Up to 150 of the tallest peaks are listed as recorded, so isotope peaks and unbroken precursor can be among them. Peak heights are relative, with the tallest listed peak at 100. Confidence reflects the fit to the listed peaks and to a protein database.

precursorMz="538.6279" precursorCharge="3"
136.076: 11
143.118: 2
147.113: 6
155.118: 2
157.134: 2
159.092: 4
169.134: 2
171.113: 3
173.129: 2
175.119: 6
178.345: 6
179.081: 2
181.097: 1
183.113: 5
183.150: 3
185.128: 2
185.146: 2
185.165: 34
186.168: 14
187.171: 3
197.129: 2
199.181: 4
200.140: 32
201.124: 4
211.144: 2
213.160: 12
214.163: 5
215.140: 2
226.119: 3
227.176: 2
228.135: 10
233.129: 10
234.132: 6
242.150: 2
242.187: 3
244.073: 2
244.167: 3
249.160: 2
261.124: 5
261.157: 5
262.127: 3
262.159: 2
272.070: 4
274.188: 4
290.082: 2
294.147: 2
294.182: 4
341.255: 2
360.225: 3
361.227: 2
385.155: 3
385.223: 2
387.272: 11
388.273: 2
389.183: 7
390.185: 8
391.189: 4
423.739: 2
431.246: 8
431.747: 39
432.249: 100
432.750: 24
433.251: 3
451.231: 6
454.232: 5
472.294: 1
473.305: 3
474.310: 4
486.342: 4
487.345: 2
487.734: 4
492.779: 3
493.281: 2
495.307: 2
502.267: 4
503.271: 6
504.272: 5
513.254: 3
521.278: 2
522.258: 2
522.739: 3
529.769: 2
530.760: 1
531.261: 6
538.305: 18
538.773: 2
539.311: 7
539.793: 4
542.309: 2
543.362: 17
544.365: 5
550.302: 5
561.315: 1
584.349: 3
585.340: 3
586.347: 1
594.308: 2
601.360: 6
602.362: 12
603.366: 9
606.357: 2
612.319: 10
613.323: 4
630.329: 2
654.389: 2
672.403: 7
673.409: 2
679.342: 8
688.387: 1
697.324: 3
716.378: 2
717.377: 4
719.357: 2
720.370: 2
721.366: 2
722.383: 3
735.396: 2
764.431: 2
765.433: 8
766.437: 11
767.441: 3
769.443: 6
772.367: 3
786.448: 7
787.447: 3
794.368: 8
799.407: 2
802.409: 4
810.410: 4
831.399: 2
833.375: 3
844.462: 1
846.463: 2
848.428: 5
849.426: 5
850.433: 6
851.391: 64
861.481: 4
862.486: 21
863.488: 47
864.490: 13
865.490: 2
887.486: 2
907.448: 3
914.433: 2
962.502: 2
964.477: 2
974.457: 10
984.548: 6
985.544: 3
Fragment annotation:
y5: 543.362
y3: 387.272
b5-H2O: 612.319
y6: 672.403
y7: 786.448
b4: 531.261
y1: 175.119
y9: 984.548
y5 M+1: 544.365
b2-H2O: 272.070
b5-H2O M+1: 613.323
y2: 274.188
y4: 486.342
y9(2+): 492.779
y7 M+1: 787.447
b3-H2O: 385.155
y9 M+1: 985.544
b4-H2O: 513.254
b2: 290.082
y6 M+1: 673.409
y3 M+1: 388.273
b5: 630.329
y9(2+) M+1: 493.281
y10(2+): 542.309
y4 M+1: 487.345
y11(2+): 606.357
y6-H2O: 654.389
Best candidate: EC(+57.02)LKVPTNEGVLVR [0.90]
Molecular formula: C69H120N20O22S; Monoisotopic mass: 1612.8607 Da; Backbone bonds with an ion: 11 of 13; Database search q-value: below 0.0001; Neutral mass: 1612.862 Da
Another precursor seems to contribute: LVPYQIVNK (2+), giving y1 147.113, b2 213.160, y2 261.157, y3 360.225, y4 473.305, y6 764.431, y7 861.481

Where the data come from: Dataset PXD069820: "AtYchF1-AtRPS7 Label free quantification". The analysed material came from Arabidopsis thaliana. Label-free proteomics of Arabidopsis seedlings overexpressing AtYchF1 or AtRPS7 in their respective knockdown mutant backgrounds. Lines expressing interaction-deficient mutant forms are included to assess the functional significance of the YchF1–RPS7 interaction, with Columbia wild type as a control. Total protein from 11-day-old whole seedlings, chloroform-methanol precipitation, urea lysis, DTT/iodoacetamide, overnight tryptic digestion, C18 desalting; label-free LC-MS/MS on an Orbitrap Fusion Lumos. Recorded for this sample: material: whole seedlings; time: 11 days old. Protein cleavage by trypsin. The instrument in this experiment was Orbitrap Fusion Lumos; ions were fragmented by HCD.